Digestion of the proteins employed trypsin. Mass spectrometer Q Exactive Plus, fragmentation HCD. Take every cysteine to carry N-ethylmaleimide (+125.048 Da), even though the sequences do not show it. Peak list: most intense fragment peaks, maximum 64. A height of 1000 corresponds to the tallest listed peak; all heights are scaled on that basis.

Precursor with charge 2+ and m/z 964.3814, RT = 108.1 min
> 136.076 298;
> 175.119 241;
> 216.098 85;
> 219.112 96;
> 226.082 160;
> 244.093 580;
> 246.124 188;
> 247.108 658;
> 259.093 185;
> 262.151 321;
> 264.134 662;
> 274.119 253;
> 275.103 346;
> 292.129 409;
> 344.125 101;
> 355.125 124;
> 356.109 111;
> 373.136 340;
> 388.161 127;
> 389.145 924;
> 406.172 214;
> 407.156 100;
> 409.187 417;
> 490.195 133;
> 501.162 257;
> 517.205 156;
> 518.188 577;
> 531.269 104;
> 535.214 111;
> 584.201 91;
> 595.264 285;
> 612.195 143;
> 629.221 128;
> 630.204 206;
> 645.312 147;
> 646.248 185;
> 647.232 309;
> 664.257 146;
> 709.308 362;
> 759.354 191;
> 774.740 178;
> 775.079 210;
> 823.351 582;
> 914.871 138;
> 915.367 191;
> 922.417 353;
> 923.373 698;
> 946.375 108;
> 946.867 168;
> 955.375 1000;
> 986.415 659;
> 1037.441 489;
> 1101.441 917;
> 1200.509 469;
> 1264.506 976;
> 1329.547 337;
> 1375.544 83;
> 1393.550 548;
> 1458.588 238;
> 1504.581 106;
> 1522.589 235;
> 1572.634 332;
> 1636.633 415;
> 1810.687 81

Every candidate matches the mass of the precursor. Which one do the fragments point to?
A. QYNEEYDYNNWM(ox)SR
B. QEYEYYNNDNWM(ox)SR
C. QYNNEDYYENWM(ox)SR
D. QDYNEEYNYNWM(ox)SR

Answer: A

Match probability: 0.99
Fragment assignments: imm Y at 136.076; y1 at 175.119; internal-NE-CO at 216.098; internal-NE-H2O at 226.082; internal-NE at 244.093; internal-EE at 259.093; y2 at 262.151; a2 at 264.134; b2-H2O at 274.119; b2-NH3 at 275.103; b2 at 292.129; internal-NEE-H2O at 355.125; internal-NEE at 373.136; b3-H2O at 388.161; b3-NH3 at 389.145; b3 at 406.172; internal-YNE at 407.156; y3 at 409.187; b4-H2O at 517.205; b4-NH3 at 518.188; y4-CH4SO at 531.269; b4 at 535.214; y4 at 595.264; y5-CH4SO at 645.312; b5-H2O at 646.248; b5-NH3 at 647.232; b5 at 664.257; y5 at 709.308; y6-CH4SO at 759.354; y6 at 823.351; y7-CH4SO at 922.417; prec-H2O++ at 955.375; y7 at 986.415; y8-CH4SO at 1037.441; y8 at 1101.441; y9-CH4SO at 1200.509; y9 at 1264.506; y10-CH4SO at 1329.547; y10-H2O at 1375.544; y10 at 1393.550; y11-CH4SO at 1458.588; y11-H2O at 1504.581; y11 at 1522.589; y12-CH4SO at 1572.634; y12 at 1636.633